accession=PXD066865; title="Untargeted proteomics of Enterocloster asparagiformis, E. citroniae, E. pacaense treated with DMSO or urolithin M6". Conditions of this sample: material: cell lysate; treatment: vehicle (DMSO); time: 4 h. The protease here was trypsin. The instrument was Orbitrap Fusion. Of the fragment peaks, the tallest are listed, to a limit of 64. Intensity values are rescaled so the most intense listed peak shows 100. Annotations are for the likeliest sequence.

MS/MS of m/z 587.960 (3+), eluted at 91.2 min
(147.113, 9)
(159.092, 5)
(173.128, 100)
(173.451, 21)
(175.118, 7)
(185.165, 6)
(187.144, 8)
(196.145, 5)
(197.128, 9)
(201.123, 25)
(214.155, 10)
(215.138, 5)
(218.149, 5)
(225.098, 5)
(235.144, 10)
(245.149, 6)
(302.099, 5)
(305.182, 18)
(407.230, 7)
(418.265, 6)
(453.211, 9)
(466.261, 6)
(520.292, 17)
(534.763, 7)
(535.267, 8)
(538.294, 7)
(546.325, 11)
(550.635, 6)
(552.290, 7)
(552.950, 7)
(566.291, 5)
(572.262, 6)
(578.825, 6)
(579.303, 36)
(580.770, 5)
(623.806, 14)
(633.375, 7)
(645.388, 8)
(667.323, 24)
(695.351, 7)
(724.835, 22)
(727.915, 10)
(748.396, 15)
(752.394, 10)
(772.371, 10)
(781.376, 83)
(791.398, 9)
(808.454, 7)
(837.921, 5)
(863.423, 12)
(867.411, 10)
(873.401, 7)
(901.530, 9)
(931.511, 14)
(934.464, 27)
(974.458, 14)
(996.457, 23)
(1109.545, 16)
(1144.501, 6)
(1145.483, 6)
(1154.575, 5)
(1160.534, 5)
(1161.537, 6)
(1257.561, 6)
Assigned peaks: 147.113 y1 +K; 218.149 y2 +A; 305.182 y3 +S; 418.265 y4 +I; 752.394 y7 +GNY; 867.411 y8 +D; 996.457 y9 +E; 1109.545 y10 +L; 623.806 y11^2 +H; 667.323 y12^2 +S; 724.835 y13^2 +D; 781.376 y14^2 +L; 837.921 y15^2 +L; 201.123 b2 +SL; 772.371 y14-18^2; 748.396 b7-18; 173.128 a2; 225.098 SH internal; 302.099 EDG internal; 453.211 LDSH internal
First choice: SLLDSHLEDGNYISAK
Conf.: 99%
Close rivals: n/a
PTMs: none; Molecular formula: C76H120N20O28; Calculated monoisotopic mass: 1760.8581 Da; Bond coverage: 13 of 15; Neutral mass: 1760.858 Da